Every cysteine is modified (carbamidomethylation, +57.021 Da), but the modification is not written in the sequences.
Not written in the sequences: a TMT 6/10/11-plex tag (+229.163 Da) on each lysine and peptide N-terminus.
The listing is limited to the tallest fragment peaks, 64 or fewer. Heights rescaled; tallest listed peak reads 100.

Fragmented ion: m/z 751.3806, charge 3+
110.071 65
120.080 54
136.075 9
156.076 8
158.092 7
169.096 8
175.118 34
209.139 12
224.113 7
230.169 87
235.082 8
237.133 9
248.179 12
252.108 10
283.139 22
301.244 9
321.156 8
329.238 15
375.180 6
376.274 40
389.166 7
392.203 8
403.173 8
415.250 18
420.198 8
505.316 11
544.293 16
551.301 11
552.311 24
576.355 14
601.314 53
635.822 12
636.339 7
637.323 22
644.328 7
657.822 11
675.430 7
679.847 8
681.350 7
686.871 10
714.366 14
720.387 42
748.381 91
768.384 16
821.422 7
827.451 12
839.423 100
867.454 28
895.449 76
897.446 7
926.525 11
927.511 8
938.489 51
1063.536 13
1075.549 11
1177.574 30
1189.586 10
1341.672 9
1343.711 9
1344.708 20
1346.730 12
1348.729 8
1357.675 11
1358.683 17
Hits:
1. GQEGFFPANHVASETLYR, probability 99%
Mods: only the fixed ones
Formula: C99[13C]4H151N26[15N]O30
Species: Mus musculus
Neutral mass: 2251.120 Da
Peaks accounted for:
110.071 65 H immonium
120.080 54 F immonium
136.075 9 Y immonium
156.076 8 n/a
158.092 7 y1-NH3
169.096 8 internal PA
175.118 34 y1
209.139 12 internal HV-CO
224.113 7 internal NH-CO
230.169 87 cleaved tag
235.082 8 n/a
237.133 9 internal HV
248.179 12 n/a
252.108 10 internal NH
283.139 22 internal PAN
301.244 9 n/a
321.156 8 y2-NH3
329.238 15 n/a
375.180 6 n/a
376.274 40 n/a
389.166 7 internal ASET
392.203 8 n/a
403.173 8 n/a
415.250 18 b2
420.198 8 internal PANH
505.316 11 n/a
544.293 16 b3
551.301 11 n/a
552.311 24 y4
576.355 14 n/a
601.314 53 b4
635.822 12 n/a
636.339 7 n/a
637.323 22 n/a
644.328 7 n/a
657.822 11 b10++
675.430 7 n/a
679.847 8 n/a
681.350 7 y5
686.871 10 n/a
714.366 14 n/a
720.387 42 a5
748.381 91 b5
768.384 16 y6
821.422 7 y7-H2O
827.451 12 n/a
839.423 100 y7
867.454 28 a6
895.449 76 b6
897.446 7 n/a
926.525 11 n/a
927.511 8 n/a
938.489 51 y8
1063.536 13 b8
1075.549 11 y9
1177.574 30 b9
1189.586 10 y10
1341.672 9 n/a
1343.711 9 n/a
1344.708 20 n/a
1346.730 12 n/a
1348.729 8 n/a
1357.675 11 y12
1358.683 17 y12 isotope

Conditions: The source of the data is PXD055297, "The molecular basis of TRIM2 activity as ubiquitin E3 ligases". The study covers Homo sapiens and Mus musculus. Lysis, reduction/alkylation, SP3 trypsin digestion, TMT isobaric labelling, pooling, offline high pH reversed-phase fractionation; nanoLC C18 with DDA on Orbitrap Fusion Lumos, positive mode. Experimental condition: method: TMT isobaric labelling, high pH reversed-phase fractionation, nanoLC-MS/MS DDA; fraction: fraction 11. The digesting enzyme was trypsin. Ions fragmented via HCD.